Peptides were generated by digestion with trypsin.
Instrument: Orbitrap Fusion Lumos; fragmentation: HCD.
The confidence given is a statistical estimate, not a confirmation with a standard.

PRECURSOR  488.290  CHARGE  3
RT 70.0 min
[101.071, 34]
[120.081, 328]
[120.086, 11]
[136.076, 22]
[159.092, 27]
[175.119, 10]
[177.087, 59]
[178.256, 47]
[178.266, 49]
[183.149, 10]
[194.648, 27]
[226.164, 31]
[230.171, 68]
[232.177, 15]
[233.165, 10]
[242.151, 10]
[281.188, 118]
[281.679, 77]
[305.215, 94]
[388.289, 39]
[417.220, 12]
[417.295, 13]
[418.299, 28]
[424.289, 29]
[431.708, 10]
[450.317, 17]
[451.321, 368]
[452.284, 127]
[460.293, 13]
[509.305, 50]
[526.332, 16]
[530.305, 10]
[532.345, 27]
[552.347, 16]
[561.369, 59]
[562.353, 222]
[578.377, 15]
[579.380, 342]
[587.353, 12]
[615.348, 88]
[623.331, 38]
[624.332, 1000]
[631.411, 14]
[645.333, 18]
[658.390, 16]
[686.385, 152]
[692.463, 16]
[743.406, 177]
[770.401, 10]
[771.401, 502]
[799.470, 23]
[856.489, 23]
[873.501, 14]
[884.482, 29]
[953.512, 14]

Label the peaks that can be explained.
[(451.321, "y1+"), (226.164, "y1++"), (579.380, "y2+"), (692.463, "y3+"), (452.284, "b1+"), (509.305, "b2+"), (624.332, "b3+"), (771.401, "b4+"), (884.482, "b5+"), (561.369, "y2-H2O+"), (562.353, "y2-NH3+"), (281.679, "y2-NH3++"), (424.289, "a1+"), (743.406, "a4+"), (856.489, "a5+"), (242.151, "internal IQ"), (101.071, "imm Q"), (120.081, "imm F"), (305.215, "cleaved tag")]

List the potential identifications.
(tmtpro)-FGDFIQK(tmtpro) (prob. 98%)